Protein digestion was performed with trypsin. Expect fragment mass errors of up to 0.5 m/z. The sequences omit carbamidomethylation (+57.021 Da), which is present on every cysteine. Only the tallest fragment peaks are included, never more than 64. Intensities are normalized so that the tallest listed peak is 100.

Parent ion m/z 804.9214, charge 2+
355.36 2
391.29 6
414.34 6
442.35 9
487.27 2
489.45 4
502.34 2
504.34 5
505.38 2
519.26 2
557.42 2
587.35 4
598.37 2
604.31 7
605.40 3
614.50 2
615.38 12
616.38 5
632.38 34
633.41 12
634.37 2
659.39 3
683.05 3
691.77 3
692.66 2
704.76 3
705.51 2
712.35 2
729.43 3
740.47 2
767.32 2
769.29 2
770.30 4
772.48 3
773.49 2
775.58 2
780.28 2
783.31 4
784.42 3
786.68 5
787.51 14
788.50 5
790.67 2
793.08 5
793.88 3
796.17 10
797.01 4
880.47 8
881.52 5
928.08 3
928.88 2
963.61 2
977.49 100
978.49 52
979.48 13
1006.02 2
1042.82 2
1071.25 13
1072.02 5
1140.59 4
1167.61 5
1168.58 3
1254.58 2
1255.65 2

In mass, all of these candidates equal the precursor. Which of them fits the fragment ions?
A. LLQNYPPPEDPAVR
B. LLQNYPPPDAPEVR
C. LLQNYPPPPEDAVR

Selected: A, LLQNYPPPEDPAVR.

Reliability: 99%
Peak identities: {"442.35": "y4+", "557.42": "y5+", "604.31": "a5+", "614.50": "b5-H2O+", "615.38": "b5-NH3+", "616.38": "b5-NH3+ isotope", "632.38": "b5+", "633.41": "b5+ isotope", "712.35": "b6-NH3+", "729.43": "b6+", "796.17": "precursor-H2O++", "880.47": "y8+", "881.52": "y8+ isotope", "977.49": "y9+", "978.49": "y9+ isotope", "1140.59": "y10+", "1167.61": "b10+", "1168.58": "b10+ isotope"}